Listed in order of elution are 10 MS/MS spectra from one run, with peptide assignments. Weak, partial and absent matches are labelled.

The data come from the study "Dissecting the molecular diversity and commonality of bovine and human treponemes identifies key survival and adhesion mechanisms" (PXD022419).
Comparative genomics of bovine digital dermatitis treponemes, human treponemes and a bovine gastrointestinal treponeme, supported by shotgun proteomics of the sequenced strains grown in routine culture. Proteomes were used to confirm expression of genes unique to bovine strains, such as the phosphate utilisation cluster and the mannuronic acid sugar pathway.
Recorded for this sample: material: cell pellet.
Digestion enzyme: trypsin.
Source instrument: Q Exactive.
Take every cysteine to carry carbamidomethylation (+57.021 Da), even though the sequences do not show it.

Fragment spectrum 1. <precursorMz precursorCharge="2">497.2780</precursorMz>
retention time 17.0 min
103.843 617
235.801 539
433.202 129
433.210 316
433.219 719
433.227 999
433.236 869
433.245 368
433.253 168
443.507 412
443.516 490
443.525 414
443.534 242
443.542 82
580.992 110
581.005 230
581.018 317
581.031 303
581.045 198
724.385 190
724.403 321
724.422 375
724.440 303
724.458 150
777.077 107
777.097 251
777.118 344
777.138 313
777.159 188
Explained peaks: -
Best candidate: unknown

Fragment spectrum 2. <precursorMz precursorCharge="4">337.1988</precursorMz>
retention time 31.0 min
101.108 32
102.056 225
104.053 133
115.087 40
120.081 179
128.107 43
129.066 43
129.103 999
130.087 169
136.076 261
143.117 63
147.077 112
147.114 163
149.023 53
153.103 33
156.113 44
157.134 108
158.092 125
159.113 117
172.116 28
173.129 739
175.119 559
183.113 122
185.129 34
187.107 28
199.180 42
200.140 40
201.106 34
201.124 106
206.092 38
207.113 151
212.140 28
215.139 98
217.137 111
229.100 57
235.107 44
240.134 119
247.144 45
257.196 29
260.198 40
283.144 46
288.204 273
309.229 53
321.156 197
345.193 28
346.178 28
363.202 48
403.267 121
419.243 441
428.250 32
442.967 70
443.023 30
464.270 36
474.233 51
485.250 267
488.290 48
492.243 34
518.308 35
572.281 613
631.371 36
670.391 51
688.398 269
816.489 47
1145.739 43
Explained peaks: 129.103 -> y(1)-H2O, 688.398 -> y(7), 102.056 -> E immonium, 130.087 -> y(1)-NH3, 147.114 -> y(1), 403.267 -> y(4), 147.077 -> a(2), 670.391 -> y(7)-H2O, 816.489 -> y(8), 631.371 -> y(6), 464.270 -> y(9)-H2O++, 101.108 -> K immonium, 257.196 -> y(2)-H2O
Best candidate: SSLLEKGLDGAKK (strong)

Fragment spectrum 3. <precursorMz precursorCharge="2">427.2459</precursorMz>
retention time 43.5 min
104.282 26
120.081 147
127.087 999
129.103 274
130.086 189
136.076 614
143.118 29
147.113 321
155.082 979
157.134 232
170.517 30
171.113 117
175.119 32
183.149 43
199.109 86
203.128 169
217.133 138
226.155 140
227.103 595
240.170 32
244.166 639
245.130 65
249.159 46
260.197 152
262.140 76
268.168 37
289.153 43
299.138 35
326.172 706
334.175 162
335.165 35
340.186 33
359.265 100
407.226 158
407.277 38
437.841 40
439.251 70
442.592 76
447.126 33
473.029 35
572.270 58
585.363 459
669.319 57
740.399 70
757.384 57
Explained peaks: 244.166 -> y(2), 136.076 -> Y immonium, 147.113 -> y(1), 129.103 -> y(1)-H2O, 130.086 -> y(1)-NH3, 334.175 -> int. GLY, 407.226 -> y(3), 226.155 -> y(2)-H2O, 171.113 -> b(2), 740.399 -> y(6), 143.118 -> a(2)
Best candidate: LGLYYPK (moderate)

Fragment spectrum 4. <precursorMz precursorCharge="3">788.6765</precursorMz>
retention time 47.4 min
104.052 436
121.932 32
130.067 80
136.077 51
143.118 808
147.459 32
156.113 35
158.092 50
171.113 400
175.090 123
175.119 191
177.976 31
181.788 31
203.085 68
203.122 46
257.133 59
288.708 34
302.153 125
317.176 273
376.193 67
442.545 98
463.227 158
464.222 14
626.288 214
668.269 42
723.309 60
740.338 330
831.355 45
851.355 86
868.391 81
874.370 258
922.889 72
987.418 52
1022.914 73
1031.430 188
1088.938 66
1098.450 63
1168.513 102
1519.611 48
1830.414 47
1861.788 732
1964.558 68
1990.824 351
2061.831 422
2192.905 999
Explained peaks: -
Best candidate: none found

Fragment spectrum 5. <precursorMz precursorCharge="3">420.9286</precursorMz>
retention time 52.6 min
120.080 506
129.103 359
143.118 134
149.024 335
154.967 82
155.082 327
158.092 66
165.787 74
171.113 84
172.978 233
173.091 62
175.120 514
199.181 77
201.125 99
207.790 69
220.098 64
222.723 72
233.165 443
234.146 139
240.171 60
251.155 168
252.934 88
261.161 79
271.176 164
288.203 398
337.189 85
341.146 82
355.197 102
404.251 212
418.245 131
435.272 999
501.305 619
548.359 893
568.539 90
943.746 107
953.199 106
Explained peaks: 435.272 -> y(3), 548.359 -> y(4), 175.120 -> y(1), 120.080 -> F immonium, 233.165 -> int. LF-CO, 288.203 -> y(2), 271.176 -> y(2)-NH3, 143.118 -> int. GI-CO, 418.245 -> y(3)-NH3, 171.113 -> int. GI, 261.161 -> int. LF, 158.092 -> y(1)-NH3
Best candidate: KLAETGILFIR (strong)

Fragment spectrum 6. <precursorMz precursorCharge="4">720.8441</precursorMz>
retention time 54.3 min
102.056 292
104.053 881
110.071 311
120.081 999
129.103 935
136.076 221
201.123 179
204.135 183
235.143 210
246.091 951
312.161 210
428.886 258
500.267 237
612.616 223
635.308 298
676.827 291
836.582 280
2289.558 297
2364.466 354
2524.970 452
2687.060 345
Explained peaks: -
Best candidate: unidentified

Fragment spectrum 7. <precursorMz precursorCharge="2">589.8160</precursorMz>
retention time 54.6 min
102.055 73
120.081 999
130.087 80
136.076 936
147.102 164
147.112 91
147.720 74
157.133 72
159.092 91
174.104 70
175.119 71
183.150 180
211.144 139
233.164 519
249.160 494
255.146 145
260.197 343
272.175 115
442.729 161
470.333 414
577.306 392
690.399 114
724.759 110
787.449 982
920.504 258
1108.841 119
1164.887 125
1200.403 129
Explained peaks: 787.449 -> y(7), 136.076 -> Y immonium, 249.160 -> a(2), 577.306 -> y(5), 183.150 -> int. PL-CO, 442.729 -> y(8)-H2O++, 255.146 -> y(2)-NH3, 211.144 -> int. PL, 272.175 -> y(2), 690.399 -> y(6), 175.119 -> y(1)
Best candidate: LYDPLAAYPR (strong)

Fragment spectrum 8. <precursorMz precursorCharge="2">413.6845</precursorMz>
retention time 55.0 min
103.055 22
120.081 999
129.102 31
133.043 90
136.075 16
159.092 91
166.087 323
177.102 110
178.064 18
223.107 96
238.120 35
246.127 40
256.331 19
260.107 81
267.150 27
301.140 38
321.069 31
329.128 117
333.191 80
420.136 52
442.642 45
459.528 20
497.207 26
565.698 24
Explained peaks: 120.081 -> F immonium, 166.087 -> y(1), 223.107 -> y(2), 133.043 -> C(cam) immonium, 260.107 -> b(2), 420.136 -> b(3), 321.069 -> int. CC
Best candidate: VCCLAGF (very weak)

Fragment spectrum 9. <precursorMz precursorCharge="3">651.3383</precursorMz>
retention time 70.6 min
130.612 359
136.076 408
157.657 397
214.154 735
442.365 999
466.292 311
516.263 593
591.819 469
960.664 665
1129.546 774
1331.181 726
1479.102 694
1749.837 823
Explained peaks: -
Best candidate: not identified

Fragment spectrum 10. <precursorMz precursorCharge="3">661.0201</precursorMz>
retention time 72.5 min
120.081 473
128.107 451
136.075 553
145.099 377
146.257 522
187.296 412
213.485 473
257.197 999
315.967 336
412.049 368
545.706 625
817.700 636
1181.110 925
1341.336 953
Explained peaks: -
Best candidate: not identified